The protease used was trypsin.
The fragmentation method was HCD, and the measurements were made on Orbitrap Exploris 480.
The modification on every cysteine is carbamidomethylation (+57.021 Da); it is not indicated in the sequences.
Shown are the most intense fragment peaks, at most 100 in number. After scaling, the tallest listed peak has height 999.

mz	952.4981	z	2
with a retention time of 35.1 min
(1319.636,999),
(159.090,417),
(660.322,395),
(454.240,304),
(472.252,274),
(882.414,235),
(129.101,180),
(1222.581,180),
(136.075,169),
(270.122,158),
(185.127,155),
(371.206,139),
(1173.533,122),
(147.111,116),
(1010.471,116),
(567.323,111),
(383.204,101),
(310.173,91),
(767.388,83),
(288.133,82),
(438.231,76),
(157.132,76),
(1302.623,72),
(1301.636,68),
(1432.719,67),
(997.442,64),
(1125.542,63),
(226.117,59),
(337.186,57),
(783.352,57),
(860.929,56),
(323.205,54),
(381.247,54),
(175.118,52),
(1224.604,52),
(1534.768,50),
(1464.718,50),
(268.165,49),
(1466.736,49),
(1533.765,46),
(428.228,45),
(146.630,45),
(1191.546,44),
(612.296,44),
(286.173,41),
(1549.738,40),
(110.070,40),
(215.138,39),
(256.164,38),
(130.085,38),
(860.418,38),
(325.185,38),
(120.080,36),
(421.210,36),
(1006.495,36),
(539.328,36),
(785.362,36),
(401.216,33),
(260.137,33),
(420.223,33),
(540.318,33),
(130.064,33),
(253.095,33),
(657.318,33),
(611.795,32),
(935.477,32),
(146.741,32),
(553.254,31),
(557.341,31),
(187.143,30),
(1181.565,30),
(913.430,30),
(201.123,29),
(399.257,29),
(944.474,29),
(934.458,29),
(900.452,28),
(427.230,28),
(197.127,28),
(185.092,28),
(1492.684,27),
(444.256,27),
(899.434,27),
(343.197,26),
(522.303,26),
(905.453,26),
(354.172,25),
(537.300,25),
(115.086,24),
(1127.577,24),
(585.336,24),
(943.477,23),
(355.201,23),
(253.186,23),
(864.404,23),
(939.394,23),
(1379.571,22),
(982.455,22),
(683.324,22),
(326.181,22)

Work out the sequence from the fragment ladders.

The precursor is at m/z 952.4981, its charge is 2+, and its neutral mass is 1902.982 Da.

Here is the y series, read from the C-terminus and starting from water plus a proton (19.018):
y1 147.111: +128.093 = K
y2 310.173: +163.062 = Y
y3 438.231: +128.058 = Q
y4 553.254: +115.023 = D
y6 783.352: +230.098 = a mass that would fit E + T, or M + V
y7 882.414: +99.062 = V
y8 997.442: +115.028 = D
y9 1125.542: +128.100 = K
y10 1222.581: +97.039 = P
y11 1319.636: +97.055 = P
y12 1432.719: +113.083 = L/I
y13 1533.765: +101.046 = T
The gap from the last y ion to the whole peptide (MH+) is 370.22, which corresponds to a gap of unknown composition

The b ions, taken from the N-terminus, build up from a proton (1.007):
b2 185.127: +184.120 = a mass that would fit A + L/I
b3 371.206: +186.079 = W
b4 472.252: +101.046 = T
b5 585.336: +113.084 = L/I
b? 1466.736: +881.400 = a gap of unknown composition
Delta (MH+ - H2O - last b): 419.24 = a gap of unknown composition

What the steps support is <gap 184.120>WTLPPKDV<gap 230.098>DQYK; they leave the rest open. Each L may be isoleucine.

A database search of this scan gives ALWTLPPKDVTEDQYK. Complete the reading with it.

- AL: calculated 184.121, observed 184.120
- TE: calculated 230.090, observed 230.098
The peptide's calculated mass is 1902.973 Da.

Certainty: secure, 99%
Labelled peaks: 147.111: y(1) +K | 310.173: y(2) +Y | 438.231: y(3) +Q | 553.254: y(4) +D | 783.352: y(6) +TE | 882.414: y(7) +V | 997.442: y(8) +D | 1125.542: y(9) +K | 1222.581: y(10) +P | 611.795: y(10)²⁺ | 1319.636: y(11) +P | 660.322: y(11)²⁺ | 1432.719: y(12) +L | 1533.765: y(13) +T | 767.388: y(13)²⁺ | 860.418: y(14)²⁺ +W | 185.127: b(2) +AL | 371.206: b(3) +W | 472.252: b(4) +T | 585.336: b(5) +L | 1466.736: b(13) | 129.101: y(1)-H2O | 130.085: y(1)-NH3 | 420.223: y(3)-H2O | 421.210: y(3)-NH3 | 864.404: y(7)-H2O | 1301.636: y(11)-H2O | 1302.623: y(11)-NH3 | 454.240: b(4)-H2O | 567.323: b(5)-H2O | 157.132: a(2) | 444.256: a(4) | 557.341: a(5) | 943.477: precursor-H2O²⁺ | 187.143: int. TL-CO | 197.127: int. TL-H2O | 201.123: int. VT | 215.138: int. TL | 260.137: int. WT-CO | 270.122: int. WT-H2O | 288.133: int. WT | 323.205: int. PPK | 343.197: int. KDV | 383.204: int. LWT-H2O | 401.216: int. LWT | 537.300: int. PPKDV | 136.075: Y immonium | 159.090: W immonium | 612.296: y(10)²⁺ isotope | 1534.768: y(13) isotope